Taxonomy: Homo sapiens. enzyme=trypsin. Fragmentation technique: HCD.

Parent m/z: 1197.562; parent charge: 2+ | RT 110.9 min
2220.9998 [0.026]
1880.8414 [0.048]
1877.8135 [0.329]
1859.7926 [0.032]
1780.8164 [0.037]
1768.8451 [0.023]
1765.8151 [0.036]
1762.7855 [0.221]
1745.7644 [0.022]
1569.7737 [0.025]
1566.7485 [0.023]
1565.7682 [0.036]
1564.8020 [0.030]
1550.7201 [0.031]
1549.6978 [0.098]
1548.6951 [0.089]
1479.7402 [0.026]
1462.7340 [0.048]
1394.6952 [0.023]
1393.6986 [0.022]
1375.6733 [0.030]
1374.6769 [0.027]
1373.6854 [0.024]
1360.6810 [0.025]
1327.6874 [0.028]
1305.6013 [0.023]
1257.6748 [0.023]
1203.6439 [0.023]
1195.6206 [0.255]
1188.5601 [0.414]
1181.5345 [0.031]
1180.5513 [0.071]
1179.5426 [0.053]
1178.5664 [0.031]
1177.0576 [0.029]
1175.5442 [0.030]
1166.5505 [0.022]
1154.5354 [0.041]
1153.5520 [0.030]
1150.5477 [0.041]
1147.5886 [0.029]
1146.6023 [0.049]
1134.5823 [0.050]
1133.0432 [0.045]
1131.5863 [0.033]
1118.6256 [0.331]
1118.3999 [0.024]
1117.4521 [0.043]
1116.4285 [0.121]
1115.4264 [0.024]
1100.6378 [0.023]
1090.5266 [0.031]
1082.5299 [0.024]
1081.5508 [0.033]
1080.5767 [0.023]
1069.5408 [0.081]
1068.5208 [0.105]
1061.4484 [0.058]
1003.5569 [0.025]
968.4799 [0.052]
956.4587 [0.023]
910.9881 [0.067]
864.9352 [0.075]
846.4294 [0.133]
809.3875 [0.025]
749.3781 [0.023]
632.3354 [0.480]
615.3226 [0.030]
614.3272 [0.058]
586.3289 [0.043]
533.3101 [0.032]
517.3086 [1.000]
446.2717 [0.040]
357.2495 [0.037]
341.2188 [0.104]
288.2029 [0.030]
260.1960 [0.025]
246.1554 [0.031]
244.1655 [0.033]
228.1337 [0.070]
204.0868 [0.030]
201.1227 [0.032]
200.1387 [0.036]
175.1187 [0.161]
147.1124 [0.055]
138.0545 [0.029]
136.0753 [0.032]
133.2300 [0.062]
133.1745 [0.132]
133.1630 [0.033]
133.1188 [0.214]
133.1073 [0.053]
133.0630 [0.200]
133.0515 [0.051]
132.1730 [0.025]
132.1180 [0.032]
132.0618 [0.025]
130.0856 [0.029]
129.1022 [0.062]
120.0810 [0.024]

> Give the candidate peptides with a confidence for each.
1. EEAENTLQSFRQDVDN(+0.98)ASLAR [0.99]

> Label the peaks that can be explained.
120.0810 = F immonium; 175.1187 = y1; 201.1227 = internal SL; 246.1554 = y2; 446.2717 = y4; 517.3086 = y5; 614.3272 = y6-H2O; 632.3354 = y6; 846.4294 = y8; 968.4799 = y17++; 1068.5208 = y19++; 1133.0432 = y20++; 1188.5601 = p-H2O++; 1305.6013 = b11; 1374.6769 = y12-H2O; 1375.6733 = y12-H2O isotope; 1548.6951 = b13; 1549.6978 = b13 isotope; 1745.7644 = b15-NH3; 1762.7855 = b15; 1859.7926 = b16-H2O; 1877.8135 = b16

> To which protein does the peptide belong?
Vimentin (VIM, P08670), residues 197 to 217.

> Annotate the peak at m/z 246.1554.
m/z 246.1554 is y2: the last 2 residues (AR), charge 1+.

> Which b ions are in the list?
b11, b13, b15 and b16.

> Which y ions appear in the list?
y1, y2, y4, y5, y6, y8, y17, y19 and y20.